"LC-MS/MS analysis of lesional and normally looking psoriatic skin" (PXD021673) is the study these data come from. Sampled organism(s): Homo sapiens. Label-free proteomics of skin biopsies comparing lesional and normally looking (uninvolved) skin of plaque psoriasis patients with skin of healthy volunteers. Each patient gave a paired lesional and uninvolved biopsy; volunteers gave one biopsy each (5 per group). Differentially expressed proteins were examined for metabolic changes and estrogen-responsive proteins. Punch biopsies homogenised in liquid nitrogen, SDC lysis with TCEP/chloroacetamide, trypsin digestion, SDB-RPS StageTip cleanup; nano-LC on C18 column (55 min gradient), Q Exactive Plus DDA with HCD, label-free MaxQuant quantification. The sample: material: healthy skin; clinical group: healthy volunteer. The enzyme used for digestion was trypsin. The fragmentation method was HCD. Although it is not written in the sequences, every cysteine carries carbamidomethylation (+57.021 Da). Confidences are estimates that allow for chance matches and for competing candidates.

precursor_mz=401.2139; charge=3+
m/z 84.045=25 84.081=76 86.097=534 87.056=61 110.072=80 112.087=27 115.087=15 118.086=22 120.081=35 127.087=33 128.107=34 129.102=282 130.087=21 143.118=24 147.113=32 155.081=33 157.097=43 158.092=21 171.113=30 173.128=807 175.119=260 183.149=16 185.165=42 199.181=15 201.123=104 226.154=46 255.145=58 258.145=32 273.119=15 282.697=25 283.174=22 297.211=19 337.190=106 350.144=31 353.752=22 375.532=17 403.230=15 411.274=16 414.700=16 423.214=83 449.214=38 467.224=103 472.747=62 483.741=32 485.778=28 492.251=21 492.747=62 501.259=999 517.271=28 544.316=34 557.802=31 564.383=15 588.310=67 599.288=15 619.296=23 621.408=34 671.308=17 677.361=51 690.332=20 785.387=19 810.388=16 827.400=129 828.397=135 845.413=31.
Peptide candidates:
1. SLGVGDRNIDR (confident, 99%)
Formula: C48H84N18O18; Monoisotopic mass: 1200.6211 Da; Precursor mass error: -1.0 ppm; Intensity explained: 74%; Cleavages seen: 8 of 10; Source protein: Collagen alpha-3(VI) chain (COL6A3, P12111); Taxon: Homo sapiens; Measured neutral mass: 1200.620 Da; Termini: one end was not made by the enzyme; Order not shown by the fragments: G5-D6, I9-D10
Peaks accounted for: imm. L/I 86.10 | imm. N 87.06 | imm. R-NH3 112.09 | int. GV-CO 129.10 | int. LG-CO 143.12 | int. GV 157.10 | y1-NH3 158.09 | int. LG 171.11 | a2 173.13 | y1 175.12 | b2 201.12 | b3 258.15 | y2-NH3 273.12 | y5++ 337.19 | y3 403.23 | y7-NH3++ 414.70 | y7++ 423.21 | y8++ 472.75 | y9-H2O++ 492.25 | y9-NH3++ 492.75 | y9++ 501.26 | y4 517.27 | y10++ 557.80 | y7-NH3 828.40 | y7 845.41